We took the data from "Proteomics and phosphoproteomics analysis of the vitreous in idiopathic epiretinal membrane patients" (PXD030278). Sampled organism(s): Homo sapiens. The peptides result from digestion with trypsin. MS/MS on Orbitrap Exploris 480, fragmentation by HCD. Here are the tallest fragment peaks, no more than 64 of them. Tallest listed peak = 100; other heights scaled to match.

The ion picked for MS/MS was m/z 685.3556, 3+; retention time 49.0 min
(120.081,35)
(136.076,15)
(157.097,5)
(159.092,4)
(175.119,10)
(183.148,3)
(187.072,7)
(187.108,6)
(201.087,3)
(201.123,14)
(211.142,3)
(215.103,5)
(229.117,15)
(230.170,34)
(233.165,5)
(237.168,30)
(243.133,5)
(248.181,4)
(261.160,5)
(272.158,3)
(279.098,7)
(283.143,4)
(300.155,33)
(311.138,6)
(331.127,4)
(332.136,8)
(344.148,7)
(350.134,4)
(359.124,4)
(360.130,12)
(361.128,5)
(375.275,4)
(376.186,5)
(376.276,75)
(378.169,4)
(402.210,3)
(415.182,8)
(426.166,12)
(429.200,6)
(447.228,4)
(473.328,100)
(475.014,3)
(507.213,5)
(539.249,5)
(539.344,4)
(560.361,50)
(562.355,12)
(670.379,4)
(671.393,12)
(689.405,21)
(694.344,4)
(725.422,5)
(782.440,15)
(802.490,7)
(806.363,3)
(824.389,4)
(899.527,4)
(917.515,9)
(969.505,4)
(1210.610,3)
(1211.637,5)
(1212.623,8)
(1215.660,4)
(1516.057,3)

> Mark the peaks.
376.28: y1
473.33: y2
237.17: y2²⁺
560.36: y3
689.41: y4
802.49: y5
917.52: y6
187.07: b2
300.16: b3
447.23: b4
824.39: b7
671.39: y4-H2O
272.16: a3
187.11: DV-CO internal
201.09: EA internal
201.12: DL-CO internal
215.10: DV internal
229.12: DL internal
233.17: LF-CO internal
243.13: LE internal
261.16: LF internal
279.10: YD internal
283.14: FY-CO internal
311.14: FY internal
344.15: DVE internal
376.19: DLF internal
378.17: YDV internal
415.18: DVEA internal
426.17: FYD internal
429.20: EALD internal
507.21: YDVE internal
539.25: DLFY internal
120.08: immonium F
136.08: immonium Y
230.17: whole tag

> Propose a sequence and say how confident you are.
* ADLFYDVEALDLESPK[+229.1629]: firm

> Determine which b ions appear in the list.
b2, b3, b4 and b7.

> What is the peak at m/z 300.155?
m/z 300.155 is due to b3, that is, the first 3 residues (ADL), charge 1+.